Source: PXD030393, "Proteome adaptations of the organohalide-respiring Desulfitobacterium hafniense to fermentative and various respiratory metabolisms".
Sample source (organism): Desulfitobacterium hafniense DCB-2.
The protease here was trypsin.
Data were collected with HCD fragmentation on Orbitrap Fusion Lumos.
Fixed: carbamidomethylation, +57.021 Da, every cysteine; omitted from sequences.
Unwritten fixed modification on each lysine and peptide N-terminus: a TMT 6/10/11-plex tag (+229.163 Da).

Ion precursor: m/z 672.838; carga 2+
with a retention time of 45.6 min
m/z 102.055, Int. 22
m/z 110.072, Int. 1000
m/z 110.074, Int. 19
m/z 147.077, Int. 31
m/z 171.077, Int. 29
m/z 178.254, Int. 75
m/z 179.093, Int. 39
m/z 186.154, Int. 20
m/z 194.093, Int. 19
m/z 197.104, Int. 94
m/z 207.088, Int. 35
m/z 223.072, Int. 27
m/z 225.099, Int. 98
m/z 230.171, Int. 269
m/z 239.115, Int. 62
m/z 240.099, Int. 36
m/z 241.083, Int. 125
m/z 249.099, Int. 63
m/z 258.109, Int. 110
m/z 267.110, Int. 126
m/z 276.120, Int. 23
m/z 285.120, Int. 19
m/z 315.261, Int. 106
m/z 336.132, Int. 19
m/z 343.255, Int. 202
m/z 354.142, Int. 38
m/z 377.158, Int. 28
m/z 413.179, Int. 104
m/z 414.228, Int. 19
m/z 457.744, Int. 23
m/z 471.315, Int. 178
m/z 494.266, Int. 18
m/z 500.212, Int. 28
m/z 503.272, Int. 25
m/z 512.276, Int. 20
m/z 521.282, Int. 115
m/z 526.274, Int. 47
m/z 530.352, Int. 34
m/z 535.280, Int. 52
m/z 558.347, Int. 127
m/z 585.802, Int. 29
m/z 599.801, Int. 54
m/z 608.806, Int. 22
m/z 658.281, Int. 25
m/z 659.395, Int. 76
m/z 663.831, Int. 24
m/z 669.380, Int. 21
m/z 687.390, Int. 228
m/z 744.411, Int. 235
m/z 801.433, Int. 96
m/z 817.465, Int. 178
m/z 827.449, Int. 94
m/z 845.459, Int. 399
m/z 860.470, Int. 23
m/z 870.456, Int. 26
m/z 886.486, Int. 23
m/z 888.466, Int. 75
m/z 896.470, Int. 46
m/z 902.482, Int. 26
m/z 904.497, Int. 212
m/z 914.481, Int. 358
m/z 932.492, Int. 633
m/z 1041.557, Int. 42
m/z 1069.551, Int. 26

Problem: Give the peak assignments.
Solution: {"y1": 147.077, "y2": 276.120, "y3": 413.179, "y4": 500.212, "y6": 658.281, "b1": 343.255, "b2": 471.315, "b3": 558.347, "b4": 687.390, "b5": 744.411, "b6": 845.459, "b7": 932.492, "b8": 1069.551, "b8^2": 535.280, "b9^2": 599.801, "y2-H2O": 258.109, "b4-H2O": 669.380, "b6-H2O": 827.449, "b7-H2O": 914.481, "b8-H2O^2": 526.274, "a1": 315.261, "a3": 530.352, "a4": 659.395, "a6": 817.465, "a7": 904.497, "a8": 1041.557, "p-H2O^2": 663.831, "int SH-CO": 197.104, "int SH-H2O": 207.088, "int SH": 225.099, "int HE-CO": 239.115, "int HE-H2O": 249.099, "int HE": 267.110, "int SHE-H2O": 336.132, "int SHE": 354.142, "imm(E)": 102.055, "imm(H)": 110.072, "whole tag": 230.171}

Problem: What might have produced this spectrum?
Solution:
1. IQSEGTSHEQ	99%